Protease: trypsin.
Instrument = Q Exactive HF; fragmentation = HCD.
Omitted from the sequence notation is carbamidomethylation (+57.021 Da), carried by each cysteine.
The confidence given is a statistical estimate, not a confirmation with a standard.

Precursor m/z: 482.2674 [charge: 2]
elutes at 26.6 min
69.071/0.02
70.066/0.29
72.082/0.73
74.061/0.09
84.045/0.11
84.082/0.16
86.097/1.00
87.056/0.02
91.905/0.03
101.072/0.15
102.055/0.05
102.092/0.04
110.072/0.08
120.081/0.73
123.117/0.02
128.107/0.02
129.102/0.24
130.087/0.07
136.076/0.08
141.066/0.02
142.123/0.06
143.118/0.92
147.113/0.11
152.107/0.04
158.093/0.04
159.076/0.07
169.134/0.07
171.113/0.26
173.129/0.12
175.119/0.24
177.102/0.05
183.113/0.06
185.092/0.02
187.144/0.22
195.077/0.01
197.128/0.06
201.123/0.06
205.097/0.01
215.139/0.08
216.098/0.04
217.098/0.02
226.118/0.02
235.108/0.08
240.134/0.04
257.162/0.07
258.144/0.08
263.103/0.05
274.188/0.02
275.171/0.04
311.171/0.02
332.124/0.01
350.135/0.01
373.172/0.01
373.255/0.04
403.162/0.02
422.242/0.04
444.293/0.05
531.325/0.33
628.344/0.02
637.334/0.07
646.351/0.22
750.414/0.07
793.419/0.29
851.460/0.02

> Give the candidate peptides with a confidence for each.
AVFDSAVVR (0.99)

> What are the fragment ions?
143.118	a2
120.081	immonium F
72.082	immonium V
531.325	y5
793.419	y7
171.113	b2
175.119	y1
646.351	y6
235.108	FD-CO internal
258.144	SAV internal
257.162	y2-NH3
159.076	SA internal
444.293	y4
263.103	FD internal
373.255	y3
158.093	y1-NH3
240.134	SAV-H2O internal
274.188	y2
628.344	y6-H2O
141.066	SA-H2O internal
373.172	DSAV internal
350.135	FDS internal
332.124	FDS-H2O internal

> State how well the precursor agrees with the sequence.
The calculated m/z equals 482.2665; accordingly, the error equals +1.8 ppm.

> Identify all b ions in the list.
b2.

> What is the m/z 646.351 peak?
The ion observed at m/z 646.351 is y6. It represents the last 6 residues (DSAVVR), charge 1+.